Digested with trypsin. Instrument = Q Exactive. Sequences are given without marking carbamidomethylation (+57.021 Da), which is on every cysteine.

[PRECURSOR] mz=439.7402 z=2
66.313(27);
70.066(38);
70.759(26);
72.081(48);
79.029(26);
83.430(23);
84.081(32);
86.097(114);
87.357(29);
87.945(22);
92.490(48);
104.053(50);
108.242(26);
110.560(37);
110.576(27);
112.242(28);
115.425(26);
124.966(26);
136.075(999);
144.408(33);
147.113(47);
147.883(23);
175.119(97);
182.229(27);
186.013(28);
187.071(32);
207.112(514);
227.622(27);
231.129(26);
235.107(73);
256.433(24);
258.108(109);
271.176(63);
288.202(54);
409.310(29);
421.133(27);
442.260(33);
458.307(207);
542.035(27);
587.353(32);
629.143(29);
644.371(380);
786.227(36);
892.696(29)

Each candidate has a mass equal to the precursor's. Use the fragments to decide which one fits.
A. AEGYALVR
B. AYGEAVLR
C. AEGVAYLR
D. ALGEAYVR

B, i.e. AYGEAVLR.

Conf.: very high, 98%
Peaks accounted for: 175.119 is y1, 288.202 is y2, 458.307 is y4, 587.353 is y5, 644.371 is y6, 235.107 is b2, 271.176 is y2-NH3, 207.112 is a2, 187.071 is GE internal, 258.108 is GEA internal, 72.081 is imm(V), 86.097 is imm(L/I), 136.075 is imm(Y)